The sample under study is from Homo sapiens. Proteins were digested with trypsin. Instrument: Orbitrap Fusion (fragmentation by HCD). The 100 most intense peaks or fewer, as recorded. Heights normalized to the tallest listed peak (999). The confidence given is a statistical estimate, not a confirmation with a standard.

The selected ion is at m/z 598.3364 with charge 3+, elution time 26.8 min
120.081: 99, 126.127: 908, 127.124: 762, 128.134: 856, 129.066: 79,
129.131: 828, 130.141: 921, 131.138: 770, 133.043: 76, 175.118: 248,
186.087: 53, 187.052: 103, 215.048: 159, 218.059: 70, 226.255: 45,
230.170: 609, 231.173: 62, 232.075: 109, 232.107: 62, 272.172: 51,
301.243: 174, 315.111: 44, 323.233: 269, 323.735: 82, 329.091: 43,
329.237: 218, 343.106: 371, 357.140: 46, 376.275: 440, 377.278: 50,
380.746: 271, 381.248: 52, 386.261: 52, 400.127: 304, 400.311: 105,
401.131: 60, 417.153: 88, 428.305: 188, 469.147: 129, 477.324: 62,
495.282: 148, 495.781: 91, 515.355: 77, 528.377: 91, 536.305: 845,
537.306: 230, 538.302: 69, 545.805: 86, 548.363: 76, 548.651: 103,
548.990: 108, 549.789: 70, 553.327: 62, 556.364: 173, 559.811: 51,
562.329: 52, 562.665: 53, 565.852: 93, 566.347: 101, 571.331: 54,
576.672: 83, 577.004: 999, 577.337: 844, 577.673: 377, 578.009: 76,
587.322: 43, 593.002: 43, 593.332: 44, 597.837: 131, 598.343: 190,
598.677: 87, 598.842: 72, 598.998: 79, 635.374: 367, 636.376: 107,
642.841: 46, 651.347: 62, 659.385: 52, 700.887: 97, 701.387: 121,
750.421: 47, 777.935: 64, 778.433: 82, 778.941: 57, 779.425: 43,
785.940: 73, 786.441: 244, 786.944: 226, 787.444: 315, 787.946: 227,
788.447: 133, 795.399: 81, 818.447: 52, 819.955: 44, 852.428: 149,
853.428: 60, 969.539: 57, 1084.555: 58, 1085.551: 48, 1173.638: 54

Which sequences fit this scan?
(tmt)-VVQM(ox)TNDDIK(tmt)R
Probability: 0.99

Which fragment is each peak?
reporter ion at 126.13, reporter ion at 127.12, reporter ion at 128.13, reporter ion at 129.13, reporter ion at 130.14, reporter ion at 131.14, y1 at 175.12, cleaved tag at 230.17, cleaved tag isotope at 231.17, a1 at 301.24, y3^2+ at 323.23, y3^2+ isotope at 323.74, b1 at 329.24, y4^2+ at 380.75, y4^2+ isotope at 381.25, a2 at 400.31, b2 at 428.31, y6^2+ at 495.28, y6^2+ isotope at 495.78, y2-NH3 at 515.36, y7^2+ at 545.81, b3 at 556.36, parent-CH4SO^3+ at 577.00, parent-CH4SO^3+ isotope at 577.34, parent-CH4SO^3+ 2nd isotope at 577.67, parent-CH4SO^3+ 3rd isotope at 578.01, b5-H2O at 786.44, y8-CH4SO at 1173.64